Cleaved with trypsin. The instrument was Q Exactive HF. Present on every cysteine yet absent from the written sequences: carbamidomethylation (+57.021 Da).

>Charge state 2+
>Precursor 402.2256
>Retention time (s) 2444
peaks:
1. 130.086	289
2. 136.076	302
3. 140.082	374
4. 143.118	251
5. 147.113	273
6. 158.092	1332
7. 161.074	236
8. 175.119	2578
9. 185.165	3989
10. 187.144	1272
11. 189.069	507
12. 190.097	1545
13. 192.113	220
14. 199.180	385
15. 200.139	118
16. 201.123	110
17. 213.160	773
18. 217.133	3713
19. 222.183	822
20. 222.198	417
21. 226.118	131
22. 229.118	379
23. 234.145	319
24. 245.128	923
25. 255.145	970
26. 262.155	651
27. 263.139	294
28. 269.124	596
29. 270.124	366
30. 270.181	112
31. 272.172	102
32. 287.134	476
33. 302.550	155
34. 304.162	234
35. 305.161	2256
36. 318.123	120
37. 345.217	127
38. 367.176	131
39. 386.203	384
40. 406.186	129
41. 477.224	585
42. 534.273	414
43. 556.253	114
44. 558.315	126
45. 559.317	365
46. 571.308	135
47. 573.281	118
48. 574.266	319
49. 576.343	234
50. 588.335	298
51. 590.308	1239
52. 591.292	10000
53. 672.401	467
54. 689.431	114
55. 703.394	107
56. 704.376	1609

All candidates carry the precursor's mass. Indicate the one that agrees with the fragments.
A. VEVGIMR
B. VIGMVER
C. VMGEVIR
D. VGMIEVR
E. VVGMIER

B, VIGMVER. Tally of matched b and y ions: 3 for A, 7 for B, 2 for C, 2 for D and 3 for E.

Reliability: confident, 99%
Assigned peaks:
mz,ion
158.092,y1-17
161.074,internal-GM-28
175.119,y1
185.165,a2
189.069,internal-GM
201.123,internal-VE-28
213.160,b2
229.118,internal-VE
270.181,b3
287.134,y2-17
304.162,y2
386.203,y3-17
534.273,y4
573.281,y5-18
574.266,y5-17
591.292,y5
704.376,y6